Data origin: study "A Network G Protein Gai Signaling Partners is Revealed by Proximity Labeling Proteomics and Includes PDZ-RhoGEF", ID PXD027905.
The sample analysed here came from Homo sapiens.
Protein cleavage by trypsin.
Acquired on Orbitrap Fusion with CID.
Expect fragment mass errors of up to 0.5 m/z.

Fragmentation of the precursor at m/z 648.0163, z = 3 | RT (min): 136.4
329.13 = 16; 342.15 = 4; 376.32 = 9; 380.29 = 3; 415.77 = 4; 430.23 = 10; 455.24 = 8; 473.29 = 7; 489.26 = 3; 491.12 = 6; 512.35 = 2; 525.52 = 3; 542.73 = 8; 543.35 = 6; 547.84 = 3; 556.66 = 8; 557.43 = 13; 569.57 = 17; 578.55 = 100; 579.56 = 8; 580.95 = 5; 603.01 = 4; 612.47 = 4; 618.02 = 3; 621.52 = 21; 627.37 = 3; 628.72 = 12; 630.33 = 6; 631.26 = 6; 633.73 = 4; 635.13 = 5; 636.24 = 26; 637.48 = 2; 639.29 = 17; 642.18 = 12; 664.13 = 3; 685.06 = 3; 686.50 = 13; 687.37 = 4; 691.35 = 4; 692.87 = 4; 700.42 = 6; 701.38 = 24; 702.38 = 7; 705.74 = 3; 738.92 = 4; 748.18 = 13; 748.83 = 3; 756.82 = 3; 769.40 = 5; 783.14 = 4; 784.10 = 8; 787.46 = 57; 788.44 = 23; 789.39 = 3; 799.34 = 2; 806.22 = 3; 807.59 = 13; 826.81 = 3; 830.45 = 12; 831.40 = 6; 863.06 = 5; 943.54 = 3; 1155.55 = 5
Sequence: [+229.1629]-VDIETPN[+0.9840]LEGTLTGPR
Assignment confidence: 95%
Other contenders: none found
Modified residues: a TMT 6/10/11-plex tag on the N-terminus and deamidation on N7 | Formula: C81[13C]4H141N20[15N]O30 | Share of listed intensity explained: 64% | Bond coverage: 9 of 15 | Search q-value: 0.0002 | From protein: Neuroblast differentiation-associated protein AHNAK (AHNAK, Q09666) | Position in protein: 541-556 | Organism: Homo sapiens | Measured neutral mass: 1941.027 Da | Order taken from the database: V1-I3, P6-N7, G10-T11, G14-R16
Assigned peaks:
329.13 = 16 <y3>; 342.15 = 4 <none>; 376.32 = 9 <none>; 380.29 = 3 <none>; 415.77 = 4 <y8 2+>; 430.23 = 10 <y4>; 455.24 = 8 <none>; 473.29 = 7 <none>; 489.26 = 3 <none>; 491.12 = 6 <none>; 512.35 = 2 <none>; 525.52 = 3 <none>; 542.73 = 8 <none>; 543.35 = 6 <y5>; 547.84 = 3 <none>; 556.66 = 8 <b8 2+>; 557.43 = 13 <b3>; 569.57 = 17 <none>; 578.55 = 100 <y11 2+>; 579.56 = 8 <none>; 580.95 = 5 <none>; 603.01 = 4 <none>; 612.47 = 4 <none>; 618.02 = 3 <none>; 621.52 = 21 <b9 2+>; 627.37 = 3 <y6-NH3>; 628.72 = 12 <y12 2+>; 630.33 = 6 <none>; 631.26 = 6 <none>; 633.73 = 4 <none>; 635.13 = 5 <none>; 636.24 = 26 <none>; 637.48 = 2 <none>; 639.29 = 17 <none>; 642.18 = 12 <p-H2O 3+>; 664.13 = 3 <none>; 685.06 = 3 <none>; 686.50 = 13 <b4>; 687.37 = 4 <b4 M+1>; 691.35 = 4 <none>; 692.87 = 4 <none>; 700.42 = 6 <b11 2+>; 701.38 = 24 <y7>; 702.38 = 7 <y7 M+1>; 705.74 = 3 <none>; 738.92 = 4 <none>; 748.18 = 13 <b12-H2O 2+>; 748.83 = 3 <none>; 756.82 = 3 <none>; 769.40 = 5 <b5-H2O>; 783.14 = 4 <none>; 784.10 = 8 <none>; 787.46 = 57 <b5>; 788.44 = 23 <b5 M+1>; 789.39 = 3 <none>; 799.34 = 2 <none>; 806.22 = 3 <none>; 807.59 = 13 <y15 2+ or b13 2+>; 826.81 = 3 <none>; 830.45 = 12 <y8>; 831.40 = 6 <y8 M+1>; 863.06 = 5 <none>; 943.54 = 3 <y9>; 1155.55 = 5 <y11>